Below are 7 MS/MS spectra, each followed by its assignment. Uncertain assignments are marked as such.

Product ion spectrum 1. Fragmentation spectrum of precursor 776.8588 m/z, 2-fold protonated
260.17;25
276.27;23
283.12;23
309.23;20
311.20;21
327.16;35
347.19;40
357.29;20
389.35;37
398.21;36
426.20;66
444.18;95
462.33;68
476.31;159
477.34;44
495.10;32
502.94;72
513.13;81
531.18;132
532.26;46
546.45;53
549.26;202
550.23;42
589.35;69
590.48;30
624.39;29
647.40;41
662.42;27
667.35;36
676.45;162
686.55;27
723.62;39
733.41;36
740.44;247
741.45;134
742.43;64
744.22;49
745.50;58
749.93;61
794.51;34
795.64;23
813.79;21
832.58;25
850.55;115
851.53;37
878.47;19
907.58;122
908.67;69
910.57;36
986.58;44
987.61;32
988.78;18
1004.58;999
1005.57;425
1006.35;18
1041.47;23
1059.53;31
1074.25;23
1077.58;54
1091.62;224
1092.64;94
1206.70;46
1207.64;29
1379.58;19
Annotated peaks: y2 = 276.27 | y3 = 389.35 | y4 = 476.31 | y5 = 589.35 | y6 = 676.45 | y8 = 850.55 | y9 = 907.58 | y10 = 1004.58 | y10++ = 502.94 | y11 = 1091.62 | y11++ = 546.45 | y12 = 1206.70 | y13++ = 647.40 | y15++ = 733.41 | b3 = 260.17 | b4 = 347.19 | b5 = 462.33 | b6 = 549.26 | b12 = 1077.58 | y7-H2O = 745.50 | y8-H2O = 832.58 | y10-H2O = 986.58 | b5-H2O = 444.18 | b6-H2O = 531.18 | b12-H2O = 1059.53 | y4 M+1 = 477.34 | b6 M+1 = 550.23 | y5 M+1 = 590.48 | y8 M+1 = 851.53 | y9 M+1 = 908.67 | y10 M+1 = 1005.57 | y11 M+1 = 1092.64 | y12 M+1 = 1207.64
ID: SGDSDSPGSSSLSLTR
How sure: confident, 99%
Intensity explained: 73%; Bonds covered: 12 of 15; Taxon: Homo sapiens; Neutral mass: 1551.703 Da

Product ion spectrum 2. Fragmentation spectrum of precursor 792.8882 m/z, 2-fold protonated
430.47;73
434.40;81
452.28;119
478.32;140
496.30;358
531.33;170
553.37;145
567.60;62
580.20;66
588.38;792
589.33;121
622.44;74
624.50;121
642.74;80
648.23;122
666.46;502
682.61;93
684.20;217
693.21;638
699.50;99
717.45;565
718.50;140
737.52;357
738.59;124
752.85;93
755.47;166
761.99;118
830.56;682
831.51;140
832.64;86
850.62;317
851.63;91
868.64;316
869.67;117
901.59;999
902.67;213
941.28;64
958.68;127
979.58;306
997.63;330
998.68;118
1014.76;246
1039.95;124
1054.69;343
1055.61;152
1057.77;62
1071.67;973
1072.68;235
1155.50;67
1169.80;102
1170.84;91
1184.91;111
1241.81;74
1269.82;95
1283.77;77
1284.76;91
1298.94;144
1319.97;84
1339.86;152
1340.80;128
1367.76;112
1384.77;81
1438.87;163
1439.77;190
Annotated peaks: y4 = 430.47 | y5 = 567.60 | y6 = 682.61 | y7 = 868.64 | y8 = 1054.69 | y9 = 1169.80 | y10 = 1283.77 | y10++ = 642.74 | y11 = 1384.77 | y11++ = 693.21 | b5 = 531.33 | b6 = 717.45 | b9 = 1155.50 | b11 = 1339.86 | b12 = 1438.87 | y11-NH3 = 1367.76 | b6-H2O = 699.50 | b6 M+1 = 718.50 | y7 M+1 = 869.67 | y8 M+1 = 1055.61 | y9 M+1 = 1170.84 | b11 M+1 = 1340.80
ID: SLTNDWE[Carbamidomethyl]DHLAVK
How sure: tentative, 40%
Runners-up: SLTNDWEDH[Carbamidomethyl]LAVK (doubtful, 25%); SLTNDWED[Carbamidomethyl]HLAVK (doubtful, 5%)
Neutral mass: 1583.762 Da

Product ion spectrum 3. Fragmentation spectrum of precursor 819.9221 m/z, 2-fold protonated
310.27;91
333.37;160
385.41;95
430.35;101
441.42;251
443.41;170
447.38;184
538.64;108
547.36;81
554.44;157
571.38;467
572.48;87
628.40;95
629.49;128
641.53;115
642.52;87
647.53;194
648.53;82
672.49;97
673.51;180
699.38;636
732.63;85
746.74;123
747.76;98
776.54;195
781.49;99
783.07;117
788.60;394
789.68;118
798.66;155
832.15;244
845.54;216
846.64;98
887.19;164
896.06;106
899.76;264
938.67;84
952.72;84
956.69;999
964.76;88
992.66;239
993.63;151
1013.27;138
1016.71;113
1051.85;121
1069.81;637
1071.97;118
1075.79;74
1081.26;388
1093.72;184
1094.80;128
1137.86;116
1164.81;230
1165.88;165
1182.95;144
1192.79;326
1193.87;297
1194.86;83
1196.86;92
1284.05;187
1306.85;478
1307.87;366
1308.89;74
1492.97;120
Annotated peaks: y2 = 333.37 | y3 = 447.38 | y5 = 647.53 | y10 = 1196.86 | b3 = 443.41 | b5 = 641.53 | b6 = 788.60 | b7 = 845.54 | b8 = 992.66 | b9 = 1093.72 | b10 = 1192.79 | b11 = 1306.85 | b12 = 1492.97 | y3-NH3 = 430.35 | y5-H2O = 629.49 | y6-H2O = 776.54 | b9-H2O = 1075.79 | a10 = 1164.81 | y5 M+1 = 648.53 | b6 M+1 = 789.68 | b7 M+1 = 846.64 | b8 M+1 = 993.63 | b9 M+1 = 1094.80 | b10 M+1 = 1193.87 | b11 M+1 = 1307.87
ID: [Carbamidomethyl]-RTQPTFGFTVNWK
How sure: tentative, 55%
Neutral mass: 1637.830 Da

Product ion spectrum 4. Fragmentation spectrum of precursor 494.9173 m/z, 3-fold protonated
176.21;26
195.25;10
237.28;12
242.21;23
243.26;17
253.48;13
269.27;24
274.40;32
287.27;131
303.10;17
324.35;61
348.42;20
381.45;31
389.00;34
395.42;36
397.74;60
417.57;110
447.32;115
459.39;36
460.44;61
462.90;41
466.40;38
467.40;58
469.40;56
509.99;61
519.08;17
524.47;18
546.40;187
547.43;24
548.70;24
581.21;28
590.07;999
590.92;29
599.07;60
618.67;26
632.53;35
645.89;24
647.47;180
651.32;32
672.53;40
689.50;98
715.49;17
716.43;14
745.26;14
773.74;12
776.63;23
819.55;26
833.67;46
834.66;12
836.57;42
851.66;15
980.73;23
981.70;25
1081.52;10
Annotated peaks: y3 = 447.32 | y4 = 546.40 | y5 = 647.47 | y5++ = 324.35 | y6++ = 397.74 | y7 = 851.66 | y10++ = 599.07 | b2 = 287.27 | b5 = 632.53 | b6 = 689.50 | b7 = 836.57 | b8++ = 469.40 | y7-H2O++ = 417.57 | y10-H2O++ = 590.07 | b2-H2O = 269.27 | b4-H2O = 467.40 | b8-H2O++ = 460.44 | b9-H2O++ = 509.99 | y4 M+1 = 547.43
ID: [Carbamidomethyl]-TQPTFGFTVNWK
How sure: leaning, 70%
Neutral mass: 1481.730 Da

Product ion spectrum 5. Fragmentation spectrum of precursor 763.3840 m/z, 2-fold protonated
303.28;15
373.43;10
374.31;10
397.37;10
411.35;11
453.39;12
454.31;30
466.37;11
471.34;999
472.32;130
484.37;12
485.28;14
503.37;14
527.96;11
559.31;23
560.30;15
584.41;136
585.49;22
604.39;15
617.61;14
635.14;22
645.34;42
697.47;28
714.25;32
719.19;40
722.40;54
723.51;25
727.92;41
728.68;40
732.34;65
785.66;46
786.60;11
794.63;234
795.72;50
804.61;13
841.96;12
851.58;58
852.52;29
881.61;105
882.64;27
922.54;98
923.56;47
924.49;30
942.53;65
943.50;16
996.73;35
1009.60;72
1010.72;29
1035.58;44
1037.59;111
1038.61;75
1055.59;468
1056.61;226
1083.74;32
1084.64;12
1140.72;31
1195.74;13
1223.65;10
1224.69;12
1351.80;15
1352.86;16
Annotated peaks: y2 = 303.28 | y4 = 471.34 | y5 = 584.41 | y6 = 697.47 | y7 = 794.63 | y8 = 881.61 | y9 = 996.73 | y10 = 1083.74 | y11 = 1140.72 | y12++ = 635.14 | y14++ = 727.92 | b7 = 645.34 | b8 = 732.34 | b10 = 942.53 | b11 = 1055.59 | b13 = 1223.65 | y4-NH3 = 454.31 | b8-H2O = 714.25 | b11-H2O = 1037.59 | y4 M+1 = 472.32 | y5 M+1 = 585.49 | y7 M+1 = 795.72 | y8 M+1 = 882.64 | b10 M+1 = 943.50 | b11 M+1 = 1056.61 | y10 M+1 = 1084.64
ID: AAS[Formyl]QGSDSPLLPAQR
How sure: tentative, 55%
Runners-up: [Formyl]-AASQGSDSPLLPAQR (doubtful, 30%)
Taxon: Homo sapiens; Neutral mass: 1524.753 Da

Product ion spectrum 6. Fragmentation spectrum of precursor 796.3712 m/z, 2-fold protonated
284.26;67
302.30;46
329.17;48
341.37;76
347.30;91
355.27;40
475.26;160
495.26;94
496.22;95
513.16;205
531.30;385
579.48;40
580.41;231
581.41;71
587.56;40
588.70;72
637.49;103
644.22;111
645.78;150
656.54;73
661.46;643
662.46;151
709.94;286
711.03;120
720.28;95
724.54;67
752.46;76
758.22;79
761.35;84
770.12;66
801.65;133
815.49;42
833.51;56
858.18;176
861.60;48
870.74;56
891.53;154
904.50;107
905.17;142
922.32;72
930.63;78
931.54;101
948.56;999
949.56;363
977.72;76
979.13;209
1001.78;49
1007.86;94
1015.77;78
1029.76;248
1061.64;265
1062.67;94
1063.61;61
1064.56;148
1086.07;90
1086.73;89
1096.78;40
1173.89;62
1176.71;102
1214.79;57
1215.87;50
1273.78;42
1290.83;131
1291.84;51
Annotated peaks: y3 = 347.30 | y5 = 661.46 | y7 = 891.53 | y8 = 948.56 | y9 = 1061.64 | y10 = 1176.71 | y11 = 1290.83 | b3 = 302.30 | b5 = 531.30 | y8-H2O = 930.63 | b3-H2O = 284.26 | b5-H2O = 513.16 | b9 or y8-NH3 = 931.54 | y5 M+1 = 662.46 | y8 M+1 = 949.56 | y9 M+1 = 1062.67 | y11 M+1 = 1291.84
ID: [Formyl]-SSVNDIGDDWKATR
How sure: tentative, 50%
Runners-up: SS[Formyl]VNDIGDDWKATR (doubtful, 25%); S[Formyl]SVNDIGDDWKATR (doubtful, 10%)
Taxon: Gallus gallus; Neutral mass: 1590.728 Da

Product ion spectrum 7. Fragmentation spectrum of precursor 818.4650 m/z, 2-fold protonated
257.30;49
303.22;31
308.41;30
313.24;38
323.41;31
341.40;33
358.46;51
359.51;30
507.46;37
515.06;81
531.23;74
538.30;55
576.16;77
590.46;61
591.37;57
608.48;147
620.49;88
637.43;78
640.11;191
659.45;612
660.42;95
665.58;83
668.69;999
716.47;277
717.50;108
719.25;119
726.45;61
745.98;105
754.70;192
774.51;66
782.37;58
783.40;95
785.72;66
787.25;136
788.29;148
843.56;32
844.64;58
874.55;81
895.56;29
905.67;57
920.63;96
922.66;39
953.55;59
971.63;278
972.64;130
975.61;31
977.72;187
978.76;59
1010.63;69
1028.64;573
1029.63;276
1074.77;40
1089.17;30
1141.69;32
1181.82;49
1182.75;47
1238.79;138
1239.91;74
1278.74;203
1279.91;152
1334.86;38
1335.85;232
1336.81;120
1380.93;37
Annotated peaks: nothing assigned
ID: no confident match
Neutral mass: 1634.915 Da

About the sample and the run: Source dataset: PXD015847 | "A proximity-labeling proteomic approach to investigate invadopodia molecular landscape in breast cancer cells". Source species: Homo sapiens. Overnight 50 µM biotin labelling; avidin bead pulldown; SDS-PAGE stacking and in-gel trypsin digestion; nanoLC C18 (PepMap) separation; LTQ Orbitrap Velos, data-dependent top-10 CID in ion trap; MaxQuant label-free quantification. The peptides result from digestion with trypsin. Instrument used: LTQ Orbitrap Velos. The fragment scans are low resolution (about ±0.5 m/z).